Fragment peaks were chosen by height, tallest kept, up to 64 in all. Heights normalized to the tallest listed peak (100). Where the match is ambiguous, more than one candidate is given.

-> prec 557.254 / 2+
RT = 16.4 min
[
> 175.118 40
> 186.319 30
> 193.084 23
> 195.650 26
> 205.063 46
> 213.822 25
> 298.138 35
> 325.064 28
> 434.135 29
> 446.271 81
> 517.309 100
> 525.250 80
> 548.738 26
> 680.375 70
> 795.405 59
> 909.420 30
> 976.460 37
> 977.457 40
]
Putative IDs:
#1 M[Oxidation]GNDYATVAR (confidence 99%)
Molecular formula: C45H72N14O17S | Calculated monoisotopic mass: 1112.4921 Da | Bond coverage: 6 of 9 | Source protein: Mitochondrial import inner membrane translocase subunit Tim29 (CELE_R04F11.5, Q8WQD7) | Taxon: Caenorhabditis elegans | Precursor neutral mass: 1112.493 Da
Ions assigned:
- 517.31: y5
- 446.27: y4
- 525.25: p-CH4SO(2+)
- 680.38: y6
- 795.41: y7
- 205.06: b2
- 175.12: y1
- 434.14: b4
- 548.74: p-NH3(2+)

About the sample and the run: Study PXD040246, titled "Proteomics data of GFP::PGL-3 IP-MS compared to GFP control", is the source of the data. The sample under study is from Caenorhabditis elegans. Sample details: material: embryos; treatment: heat stress (26 °C); extract: GFP-Trap immunoprecipitation. Peptides were produced with trypsin as the protease. The mass spectrometer used was Orbitrap Exploris 480, with HCD as the fragmentation method.